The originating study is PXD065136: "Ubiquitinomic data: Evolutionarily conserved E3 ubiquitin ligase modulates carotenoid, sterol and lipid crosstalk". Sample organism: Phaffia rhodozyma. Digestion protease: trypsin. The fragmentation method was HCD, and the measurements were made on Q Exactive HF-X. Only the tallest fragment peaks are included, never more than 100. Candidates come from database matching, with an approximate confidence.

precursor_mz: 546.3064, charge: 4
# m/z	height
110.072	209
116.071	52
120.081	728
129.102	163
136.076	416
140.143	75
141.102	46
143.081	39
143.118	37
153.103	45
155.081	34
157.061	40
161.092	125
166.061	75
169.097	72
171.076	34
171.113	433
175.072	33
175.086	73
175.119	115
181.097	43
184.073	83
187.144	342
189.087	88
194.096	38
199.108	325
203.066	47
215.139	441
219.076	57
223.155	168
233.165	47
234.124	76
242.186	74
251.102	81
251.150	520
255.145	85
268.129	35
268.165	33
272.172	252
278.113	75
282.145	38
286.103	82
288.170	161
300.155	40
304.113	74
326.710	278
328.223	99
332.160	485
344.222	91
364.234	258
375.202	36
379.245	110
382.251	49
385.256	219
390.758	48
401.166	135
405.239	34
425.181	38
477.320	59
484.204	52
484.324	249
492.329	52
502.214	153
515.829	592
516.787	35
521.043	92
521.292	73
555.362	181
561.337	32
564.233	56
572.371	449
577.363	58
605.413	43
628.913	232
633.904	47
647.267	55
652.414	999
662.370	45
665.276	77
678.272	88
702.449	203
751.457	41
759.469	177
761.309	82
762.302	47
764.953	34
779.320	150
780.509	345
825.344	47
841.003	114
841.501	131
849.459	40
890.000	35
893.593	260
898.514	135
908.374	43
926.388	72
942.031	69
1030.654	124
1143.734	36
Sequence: TPTSDYNFLIHLKPAVLPR - 0.98
Mods: none | Calculated monoisotopic mass: 2181.1946 Da | Share of listed intensity explained: 78% | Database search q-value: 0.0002 | Protein: U3 small nucleolar RNA-associated protein 22 (A0A0F7SLN9) | Protein positions: 1122-1140 | Measured neutral mass: 2181.196 Da
Assigned peaks:
ion	m/z
immonium H	110.07
immonium F	120.08
immonium Y	136.08
int(PA-CO)	141.10
int(TS-CO)	161.09
int(PA)	169.10
int(TS-H2O)	171.08
a2+	171.11
int(SD-CO)	175.07
y1+	175.12
b2-H2O+	181.10
int(TS)	189.09
b2+	199.11
int(SD)	203.07
int(IH-CO)	223.16
int(LK)	242.19
int(IH)	251.15
y2-NH3+	255.15
int(PAV)	268.17
y2+	272.17
int(YN)	278.11
b3-H2O+	282.15
int(TSD-H2O)	286.10
b3+	300.16
int(TSD)	304.11
y6++	326.71
y9+++	344.22
int(LIH)	364.23
int(NFL)	375.20
int(HLK)	379.25
y3+	385.26
y7++	390.76
int(PTSD)	401.17
int(YNF)	425.18
int(LIHL)	477.32
b5-H2O+	484.20
y4+	484.32
int(IHLK)	492.33
b5+	502.21
y9++	515.83
y18++++	521.04
y18++++ isotope	521.29
y5+	555.36
int(PTSDY)	564.23
y10++	572.37
y11++	628.91
b6-H2O+	647.27
y6+	652.41
b6+	665.28
int(PTSDYN)	678.27
y12++	702.45
y13++	759.47
b7-H2O+	761.31
b7+	779.32
y7+	780.51
y14++	841.00
y14++ isotope	841.50
y15-NH3++	890.00
y8+	893.59
y15++	898.51
b8-H2O+	908.37
b8+	926.39
y16++	942.03
y9+	1030.65
y10+	1143.73